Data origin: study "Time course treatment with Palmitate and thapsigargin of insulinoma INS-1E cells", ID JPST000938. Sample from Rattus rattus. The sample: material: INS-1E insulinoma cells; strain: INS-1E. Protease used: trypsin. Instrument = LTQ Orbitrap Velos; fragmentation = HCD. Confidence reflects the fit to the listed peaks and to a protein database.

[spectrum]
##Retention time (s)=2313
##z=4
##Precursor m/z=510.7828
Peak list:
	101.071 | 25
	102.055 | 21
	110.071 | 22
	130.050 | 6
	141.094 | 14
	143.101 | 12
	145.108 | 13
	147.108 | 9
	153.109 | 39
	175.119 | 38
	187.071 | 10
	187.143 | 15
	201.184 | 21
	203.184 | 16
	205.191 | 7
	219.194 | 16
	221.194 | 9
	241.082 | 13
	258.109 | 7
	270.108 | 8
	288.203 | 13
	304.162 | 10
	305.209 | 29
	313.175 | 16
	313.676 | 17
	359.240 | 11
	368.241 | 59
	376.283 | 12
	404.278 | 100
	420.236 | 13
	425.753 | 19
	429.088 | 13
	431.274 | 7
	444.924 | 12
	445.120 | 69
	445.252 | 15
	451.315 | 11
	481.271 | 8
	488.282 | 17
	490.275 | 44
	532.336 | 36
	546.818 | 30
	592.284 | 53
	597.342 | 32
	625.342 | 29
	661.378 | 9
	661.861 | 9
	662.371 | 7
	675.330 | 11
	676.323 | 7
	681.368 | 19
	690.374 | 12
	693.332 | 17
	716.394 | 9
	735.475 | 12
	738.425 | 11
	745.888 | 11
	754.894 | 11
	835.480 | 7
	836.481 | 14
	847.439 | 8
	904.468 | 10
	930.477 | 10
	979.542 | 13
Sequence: (itraq8)-VQEGETIEDGAK(itraq8)R
Reliability: 0.99
Modified residues: an iTRAQ 8-plex tag on the N-terminus and an iTRAQ 8-plex tag on K12
Chemical formula: C72[13C]14H146N24[15N]2O30
Mass error: -4.3 ppm
Matched intensity: 49%
Cleavages seen: 10 of 12
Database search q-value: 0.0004
Observed mass: 2039.102 Da
Residues whose order the peaks leave open: G10-K12
Peak assignments:
* 404.28 = b1
* 368.24 = y4²⁺
* 490.28 = y6²⁺
* 175.12 = y1
* 532.34 = b2
* 597.34 = y8²⁺
* 546.82 = y7²⁺
* 305.21 = cleaved tag
* 101.07 = imm. Q
* 102.06 = imm. E
* 425.75 = y5²⁺
* 681.37 = y10-H2O²⁺
* 979.54 = y6
* 690.37 = y10²⁺
* 376.28 = a1
* 735.48 = y4
* 754.89 = y11²⁺
* 745.89 = y11-H2O²⁺
* 187.07 = internal EG
* 930.48 = b6-H2O
* 661.86 = y9²⁺
* 661.38 = b3
* 481.27 = y6-H2O²⁺
* 847.44 = b5
* 662.37 = y9²⁺+i
* 258.11 = internal QE